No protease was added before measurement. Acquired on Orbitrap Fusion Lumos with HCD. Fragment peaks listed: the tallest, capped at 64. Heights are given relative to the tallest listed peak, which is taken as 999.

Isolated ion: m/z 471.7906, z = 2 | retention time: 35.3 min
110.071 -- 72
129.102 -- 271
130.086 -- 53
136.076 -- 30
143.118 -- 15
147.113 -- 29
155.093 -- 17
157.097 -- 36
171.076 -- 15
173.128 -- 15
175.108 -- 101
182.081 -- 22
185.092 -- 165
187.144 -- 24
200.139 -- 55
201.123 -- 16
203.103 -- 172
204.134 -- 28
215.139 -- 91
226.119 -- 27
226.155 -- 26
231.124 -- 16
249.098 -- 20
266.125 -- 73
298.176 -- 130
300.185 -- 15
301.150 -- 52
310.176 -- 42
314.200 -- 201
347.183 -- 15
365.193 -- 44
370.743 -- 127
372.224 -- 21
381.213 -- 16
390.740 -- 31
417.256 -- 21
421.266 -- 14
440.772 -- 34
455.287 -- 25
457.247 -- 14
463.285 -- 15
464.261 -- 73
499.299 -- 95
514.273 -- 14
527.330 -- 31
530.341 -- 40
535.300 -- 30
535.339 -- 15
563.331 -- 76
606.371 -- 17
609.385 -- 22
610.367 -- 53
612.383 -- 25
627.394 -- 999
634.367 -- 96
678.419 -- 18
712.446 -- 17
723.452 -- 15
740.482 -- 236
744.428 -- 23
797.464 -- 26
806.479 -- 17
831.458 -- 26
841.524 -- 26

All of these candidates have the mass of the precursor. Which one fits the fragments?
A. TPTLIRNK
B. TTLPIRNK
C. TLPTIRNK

B = TTLPIRNK.

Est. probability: 0.99
Annotated peaks: 129.102: y1-H2O, 130.086: y1-NH3, 147.113: y1, 175.108: a2, 185.092: b2-H2O, 187.144: int. TL-CO, 203.103: b2, 215.139: int. TL, 298.176: b3-H2O, 314.200: y5^2+, 370.743: y6^2+, 417.256: y3, 421.266: y7^2+, 530.341: y4, 610.367: y5-NH3, 627.394: y5, 723.452: y6-NH3, 740.482: y6, 841.524: y7
Further peaks fit a co-eluting peptide: HQVVVAKY (2+), giving 182.081: y1, 266.125: b2, 310.176: y2, 365.193: b3, 381.213: y3, 464.261: b4, 563.331: b5, 634.367: b6, 678.419: y6, 806.479: y7